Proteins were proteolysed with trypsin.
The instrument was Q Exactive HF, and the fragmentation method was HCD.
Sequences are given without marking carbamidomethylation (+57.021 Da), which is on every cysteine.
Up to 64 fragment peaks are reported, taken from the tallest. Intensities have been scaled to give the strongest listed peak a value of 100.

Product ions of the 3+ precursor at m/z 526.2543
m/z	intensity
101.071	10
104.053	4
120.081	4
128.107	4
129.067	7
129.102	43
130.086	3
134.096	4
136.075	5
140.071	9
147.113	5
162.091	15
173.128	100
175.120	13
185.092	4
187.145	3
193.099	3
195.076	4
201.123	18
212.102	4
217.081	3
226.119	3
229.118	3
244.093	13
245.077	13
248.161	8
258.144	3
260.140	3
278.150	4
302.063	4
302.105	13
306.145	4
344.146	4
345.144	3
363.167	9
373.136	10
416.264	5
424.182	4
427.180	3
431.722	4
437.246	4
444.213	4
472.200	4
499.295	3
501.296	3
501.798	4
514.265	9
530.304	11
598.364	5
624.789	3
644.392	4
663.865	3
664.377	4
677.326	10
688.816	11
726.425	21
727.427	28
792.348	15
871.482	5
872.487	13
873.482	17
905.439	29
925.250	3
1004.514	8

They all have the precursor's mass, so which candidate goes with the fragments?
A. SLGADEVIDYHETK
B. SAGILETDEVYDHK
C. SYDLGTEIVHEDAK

A, sequence SLGADEVIDYHETK.

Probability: 0.99
Peak assignments:
* 129.102 = y1-H2O
* 130.086 = y1-NH3
* 136.075 = imm. Y
* 147.113 = y1
* 173.128 = a2
* 201.123 = b2
* 244.093 = int. GAD
* 248.161 = y2
* 258.144 = b3
* 344.146 = int. DEV
* 373.136 = int. GADE
* 444.213 = b5
* 514.265 = y4
* 624.789 = y10++
* 677.326 = y5
* 688.816 = y12++
* 792.348 = y6
* 905.439 = y7
* 1004.514 = y8